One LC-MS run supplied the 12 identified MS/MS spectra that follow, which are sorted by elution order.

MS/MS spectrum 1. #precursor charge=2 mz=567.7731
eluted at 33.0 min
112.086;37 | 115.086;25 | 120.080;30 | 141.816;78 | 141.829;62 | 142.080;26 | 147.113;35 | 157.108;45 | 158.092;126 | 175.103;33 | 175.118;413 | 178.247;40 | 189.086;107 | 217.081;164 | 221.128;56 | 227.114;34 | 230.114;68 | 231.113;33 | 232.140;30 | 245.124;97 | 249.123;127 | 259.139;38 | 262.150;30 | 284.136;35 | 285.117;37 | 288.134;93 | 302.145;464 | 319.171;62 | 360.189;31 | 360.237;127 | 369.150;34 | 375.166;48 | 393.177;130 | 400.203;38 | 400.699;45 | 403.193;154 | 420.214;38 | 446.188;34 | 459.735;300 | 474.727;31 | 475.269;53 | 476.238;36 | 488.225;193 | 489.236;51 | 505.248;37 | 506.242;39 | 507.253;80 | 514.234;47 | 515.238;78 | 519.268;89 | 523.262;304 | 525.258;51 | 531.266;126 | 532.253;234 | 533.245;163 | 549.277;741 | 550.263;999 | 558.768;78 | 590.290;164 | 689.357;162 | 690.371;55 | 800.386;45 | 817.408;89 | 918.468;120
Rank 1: SETQVDDKGR
How sure: very high
Cleavages seen: 8 of 9; Precursor neutral mass: 1133.532 Da
Marked peaks: R-NH3 immonium 112.086, y1-H2O 157.108, y1-NH3 158.092, y1 175.118, a2 189.086, b2 217.081, y2 232.140, y3 360.237, y7-H2O 2+ 400.203, y7-NH3 2+ 400.699, b4 446.188, y8 2+ 459.735, y4 475.269, precursor-H2O 2+ 558.768, y5 590.290, y6 689.357, y7-NH3 800.386, y7 817.408, y8 918.468

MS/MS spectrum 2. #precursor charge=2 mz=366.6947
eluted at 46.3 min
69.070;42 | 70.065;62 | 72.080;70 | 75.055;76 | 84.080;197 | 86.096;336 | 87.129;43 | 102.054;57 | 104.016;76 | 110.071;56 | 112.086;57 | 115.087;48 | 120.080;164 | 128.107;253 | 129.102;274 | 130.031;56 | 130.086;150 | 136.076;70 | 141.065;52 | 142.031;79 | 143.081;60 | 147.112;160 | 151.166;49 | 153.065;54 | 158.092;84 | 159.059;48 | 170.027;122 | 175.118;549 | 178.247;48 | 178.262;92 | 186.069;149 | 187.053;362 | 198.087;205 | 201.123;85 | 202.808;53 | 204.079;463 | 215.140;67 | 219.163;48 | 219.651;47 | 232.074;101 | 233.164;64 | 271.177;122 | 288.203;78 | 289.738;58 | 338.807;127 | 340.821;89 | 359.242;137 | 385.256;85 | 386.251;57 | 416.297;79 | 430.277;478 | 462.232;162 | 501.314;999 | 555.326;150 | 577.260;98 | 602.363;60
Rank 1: GC[+71.0371]AAALR
How sure: high
Precursor neutral mass: 731.375 Da
Marked peaks: L/I immonium 86.096, R-NH3 immonium 112.086, AA-CO internal 115.087, AA internal 143.081, y1-NH3 158.092, y1 175.118, a2 204.079, b2 232.074, y2-NH3 271.177, y2 288.203, y3 359.242, y4 430.277, y5 501.314

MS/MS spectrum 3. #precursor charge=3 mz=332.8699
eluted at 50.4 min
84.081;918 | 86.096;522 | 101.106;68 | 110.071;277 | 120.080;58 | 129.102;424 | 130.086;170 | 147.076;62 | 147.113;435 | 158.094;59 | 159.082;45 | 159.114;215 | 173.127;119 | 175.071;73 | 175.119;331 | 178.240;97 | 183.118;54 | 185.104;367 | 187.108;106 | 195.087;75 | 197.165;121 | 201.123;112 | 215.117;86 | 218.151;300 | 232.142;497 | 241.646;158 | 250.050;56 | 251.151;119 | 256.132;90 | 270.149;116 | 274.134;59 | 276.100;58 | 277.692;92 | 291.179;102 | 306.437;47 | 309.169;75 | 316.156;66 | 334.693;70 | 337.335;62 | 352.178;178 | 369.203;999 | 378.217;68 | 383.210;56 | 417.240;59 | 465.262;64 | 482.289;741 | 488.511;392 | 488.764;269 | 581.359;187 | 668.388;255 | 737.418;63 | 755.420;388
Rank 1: KLSSVLHGR
How sure: very high
Cleavages seen: 7 of 8; Precursor neutral mass: 995.588 Da
Marked peaks: K-NH3 immonium 84.081, L/I immonium 86.096, a1 101.106, H immonium 110.071, SS-CO internal 147.076, y1-NH3 158.094, SV-CO internal 159.114, SS internal 175.071, y1 175.119, y3 2+ 185.104, SV internal 187.108, HG internal 195.087, LS internal 201.123, y2-NH3 215.117, y2 232.142, y4 2+ 241.646, LH internal 251.151, y5 2+ 291.179, y6 2+ 334.693, y3-NH3 352.178, y3 369.203, y7 2+ 378.217, y4-NH3 465.262, y4 482.289, y5 581.359, y6 668.388, y7-H2O 737.418, y7 755.420

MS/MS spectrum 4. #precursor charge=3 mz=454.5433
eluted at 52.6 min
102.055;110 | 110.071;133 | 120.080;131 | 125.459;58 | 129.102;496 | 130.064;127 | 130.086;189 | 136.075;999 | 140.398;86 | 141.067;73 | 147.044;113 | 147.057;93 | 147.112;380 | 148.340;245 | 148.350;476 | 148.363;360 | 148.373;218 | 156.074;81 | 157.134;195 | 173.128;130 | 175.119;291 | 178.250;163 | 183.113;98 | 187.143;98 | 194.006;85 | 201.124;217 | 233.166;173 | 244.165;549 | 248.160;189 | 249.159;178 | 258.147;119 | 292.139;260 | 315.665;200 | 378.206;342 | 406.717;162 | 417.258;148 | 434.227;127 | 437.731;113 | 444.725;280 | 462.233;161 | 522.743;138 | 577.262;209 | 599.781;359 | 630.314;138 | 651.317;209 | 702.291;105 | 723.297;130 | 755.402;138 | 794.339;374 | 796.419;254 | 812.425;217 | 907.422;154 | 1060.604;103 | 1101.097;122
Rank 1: YPGHIAC[+71.0371]DGETK
How sure: high
Precursor neutral mass: 1360.608 Da
Marked peaks: E immonium 102.055, H immonium 110.071, y1-H2O 129.102, y1-NH3 130.086, Y immonium 136.075, y1 147.112, y2 248.160, PGH internal 292.139, y4 434.227, y9 2+ 522.743, y11 2+ 599.781, y6 723.297, y7 794.339, y8 907.422

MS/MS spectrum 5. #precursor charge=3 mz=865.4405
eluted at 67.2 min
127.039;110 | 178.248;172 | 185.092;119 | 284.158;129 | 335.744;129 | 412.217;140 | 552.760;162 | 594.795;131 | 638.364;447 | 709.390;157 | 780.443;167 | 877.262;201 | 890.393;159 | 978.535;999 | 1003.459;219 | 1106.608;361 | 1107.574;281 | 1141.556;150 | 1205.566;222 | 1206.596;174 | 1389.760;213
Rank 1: RM[Oxidation]PM[Oxidation]PTSGITTPSVQPTAAPATPPR
How sure: high
Cleavages seen: 9 of 24; Precursor neutral mass: 2593.300 Da
Marked peaks: PS internal 185.092, PSVQ internal 412.217, b10 2+ 552.760, y6 638.364, y7 709.390, y8 780.443, b8 890.393, y10 978.535, b9 1003.459, y11 1106.608, b11 1205.566, y14 1389.760

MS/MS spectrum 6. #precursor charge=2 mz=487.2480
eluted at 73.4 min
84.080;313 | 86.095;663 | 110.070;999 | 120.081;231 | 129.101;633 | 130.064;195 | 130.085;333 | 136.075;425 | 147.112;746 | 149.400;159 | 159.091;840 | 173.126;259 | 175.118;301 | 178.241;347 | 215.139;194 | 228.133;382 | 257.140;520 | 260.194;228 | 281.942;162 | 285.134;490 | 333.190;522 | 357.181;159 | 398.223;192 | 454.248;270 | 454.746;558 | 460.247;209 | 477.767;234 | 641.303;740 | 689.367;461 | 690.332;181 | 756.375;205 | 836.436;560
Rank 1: HFLNEWK
How sure: very high
Cleavages seen: 5 of 6; Precursor neutral mass: 972.481 Da
Marked peaks: K-NH3 immonium 84.080, L/I immonium 86.095, H immonium 110.070, F immonium 120.081, y1-H2O 129.101, y1-NH3 130.085, y1 147.112, W immonium 159.091, LN internal 228.133, a2 257.140, b2 285.134, y2 333.190, b3 398.223, b5 641.303, y5 689.367, y6 836.436

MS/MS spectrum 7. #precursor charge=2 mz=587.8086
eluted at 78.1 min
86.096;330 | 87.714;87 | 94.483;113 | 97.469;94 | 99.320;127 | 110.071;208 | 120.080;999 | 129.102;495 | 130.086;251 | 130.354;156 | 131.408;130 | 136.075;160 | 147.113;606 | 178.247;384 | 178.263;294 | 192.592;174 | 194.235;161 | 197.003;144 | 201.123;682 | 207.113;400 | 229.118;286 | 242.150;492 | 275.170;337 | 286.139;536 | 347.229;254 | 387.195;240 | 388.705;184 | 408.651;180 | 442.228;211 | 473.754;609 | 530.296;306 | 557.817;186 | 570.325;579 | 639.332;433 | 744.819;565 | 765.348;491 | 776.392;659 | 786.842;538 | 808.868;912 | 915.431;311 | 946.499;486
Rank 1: DLGLHDYTLK
How sure: very high
Cleavages seen: 7 of 9; Precursor neutral mass: 1173.603 Da
Marked peaks: L/I immonium 86.096, H immonium 110.071, y1-H2O 129.102, y1-NH3 130.086, Y immonium 136.075, y1 147.113, a2 201.123, b2 229.118, b3 286.139, y6 2+ 388.705, y8 2+ 473.754, y9 2+ 530.296, y5 639.332, y6 776.392, b8 915.431, y8 946.499

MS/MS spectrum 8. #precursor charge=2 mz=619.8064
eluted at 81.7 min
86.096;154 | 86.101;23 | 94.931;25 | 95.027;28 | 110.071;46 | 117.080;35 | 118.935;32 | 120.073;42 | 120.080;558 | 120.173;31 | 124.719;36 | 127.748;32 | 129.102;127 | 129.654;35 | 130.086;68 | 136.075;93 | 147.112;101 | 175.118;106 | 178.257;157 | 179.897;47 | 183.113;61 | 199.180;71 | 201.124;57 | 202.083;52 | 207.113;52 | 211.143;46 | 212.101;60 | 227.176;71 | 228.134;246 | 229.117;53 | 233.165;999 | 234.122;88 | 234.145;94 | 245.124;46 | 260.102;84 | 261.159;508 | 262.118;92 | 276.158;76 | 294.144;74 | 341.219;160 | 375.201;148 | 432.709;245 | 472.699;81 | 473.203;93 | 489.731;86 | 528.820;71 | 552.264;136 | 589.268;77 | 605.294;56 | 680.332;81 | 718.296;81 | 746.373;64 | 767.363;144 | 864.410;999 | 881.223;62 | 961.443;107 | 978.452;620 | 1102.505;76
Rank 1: FLNPSQFEEK
How sure: very high
Cleavages seen: 7 of 9; Precursor neutral mass: 1237.598 Da
Marked peaks: L/I immonium 86.096, F immonium 120.080, y1-H2O 129.102, y1-NH3 130.086, y1 147.112, NP internal 212.101, LN internal 228.134, a2 233.165, b2 261.159, y2 276.158, b3 375.201, y7 2+ 432.709, y8 2+ 489.731, y4 552.264, y5 680.332, y6 767.363, y7 864.410, y8 978.452

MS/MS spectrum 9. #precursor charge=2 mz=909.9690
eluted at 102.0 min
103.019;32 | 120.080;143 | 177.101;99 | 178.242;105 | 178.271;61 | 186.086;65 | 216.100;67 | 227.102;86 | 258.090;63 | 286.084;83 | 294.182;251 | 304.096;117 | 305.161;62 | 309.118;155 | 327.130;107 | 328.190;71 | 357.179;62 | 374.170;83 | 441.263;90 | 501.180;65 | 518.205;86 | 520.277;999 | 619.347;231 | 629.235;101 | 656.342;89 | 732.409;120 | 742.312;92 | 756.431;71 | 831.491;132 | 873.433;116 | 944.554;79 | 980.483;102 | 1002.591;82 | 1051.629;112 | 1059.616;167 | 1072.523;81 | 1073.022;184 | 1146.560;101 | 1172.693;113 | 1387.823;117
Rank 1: EC[+71.0371]QSQLDIVIVPEFK
How sure: high
Precursor neutral mass: 1817.923 Da
Marked peaks: F immonium 120.080, QS internal 216.100, PE internal 227.102, b2-H2O 286.084, y2 294.182, b2 304.096, DIV internal 328.190, QLD internal 357.179, PEF internal 374.170, b4-H2O 501.180, C[+71.0371]QSQ internal 518.205, y4 520.277, y5 619.347, b5-H2O 629.235, b6-H2O 742.312, y7 831.491, y9 1059.616, y10 1172.693

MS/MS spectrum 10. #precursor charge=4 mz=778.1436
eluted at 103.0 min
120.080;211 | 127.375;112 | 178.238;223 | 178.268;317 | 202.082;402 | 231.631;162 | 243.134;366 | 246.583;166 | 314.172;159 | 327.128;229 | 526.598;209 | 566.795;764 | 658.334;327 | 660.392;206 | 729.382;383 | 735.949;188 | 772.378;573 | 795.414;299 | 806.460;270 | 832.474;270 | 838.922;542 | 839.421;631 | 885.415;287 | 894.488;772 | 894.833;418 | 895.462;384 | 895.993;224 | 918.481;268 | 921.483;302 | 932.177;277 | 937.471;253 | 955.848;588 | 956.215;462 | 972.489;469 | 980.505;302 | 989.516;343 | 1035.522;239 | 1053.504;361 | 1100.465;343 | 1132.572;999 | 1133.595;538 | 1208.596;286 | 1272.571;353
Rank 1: SNM[Oxidation]TSTNQHVRPPPILTSPNDFLNWVK
How sure: high
Cleavages seen: 8 of 26; Precursor neutral mass: 3108.545 Da
Marked peaks: F immonium 120.080, b2 202.082, PND internal 327.128, y9 2+ 566.795, y6 806.460, b15 2+ 838.922, b15 2+ 13C 839.421, b16 2+ 895.462, y7 921.483, b17-NH3 2+ 937.471, b18-H2O 2+ 980.505, y8 1035.522, y9 1132.572, b11 1272.571

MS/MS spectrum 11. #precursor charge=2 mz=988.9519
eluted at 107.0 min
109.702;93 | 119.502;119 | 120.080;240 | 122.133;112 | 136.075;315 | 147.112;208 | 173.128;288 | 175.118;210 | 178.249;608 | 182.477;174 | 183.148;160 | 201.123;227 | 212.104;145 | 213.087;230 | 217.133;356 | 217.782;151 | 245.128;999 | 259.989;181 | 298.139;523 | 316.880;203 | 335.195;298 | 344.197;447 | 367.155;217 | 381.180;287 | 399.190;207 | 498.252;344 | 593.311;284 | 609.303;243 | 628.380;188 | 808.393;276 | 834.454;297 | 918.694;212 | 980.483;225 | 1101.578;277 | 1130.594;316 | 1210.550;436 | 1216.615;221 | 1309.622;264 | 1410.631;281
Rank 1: [-17.0265]-QSAPAETVIC[+71.0371]DYFYTSK
How sure: high
Precursor neutral mass: 1975.889 Da
Marked peaks: F immonium 120.080, Y immonium 136.075, y1 147.112, PAE internal 298.139, y3 335.195, b4 367.155, PAET internal 399.190, y4 498.252, y6 808.393, y9 1210.550, y10 1309.622

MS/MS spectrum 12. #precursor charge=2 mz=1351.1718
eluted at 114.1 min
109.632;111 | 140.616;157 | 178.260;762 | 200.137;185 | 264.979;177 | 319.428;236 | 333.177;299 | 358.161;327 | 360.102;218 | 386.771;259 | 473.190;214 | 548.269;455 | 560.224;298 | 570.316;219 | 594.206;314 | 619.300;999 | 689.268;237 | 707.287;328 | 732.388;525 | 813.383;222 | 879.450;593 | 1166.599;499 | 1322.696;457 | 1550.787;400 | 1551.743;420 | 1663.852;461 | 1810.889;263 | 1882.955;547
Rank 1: FSDDEIIAFLNNGVSSLFIASQDAK
How sure: high
Cleavages seen: 11 of 24; Precursor neutral mass: 2700.329 Da
Marked peaks: y3 333.177, DEI internal 358.161, DDE internal 360.102, DDEI internal 473.190, y5 548.269, b5 594.206, y6 619.300, b6-H2O 689.268, b6 707.287, y7 732.388, y8 879.450, y11 1166.599, y13 1322.696, y15 1550.787, y16 1663.852

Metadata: Sample details: organism: Saccharomyces cerevisiae. Cleavage enzyme: trypsin. Fragmentation mode: HCD.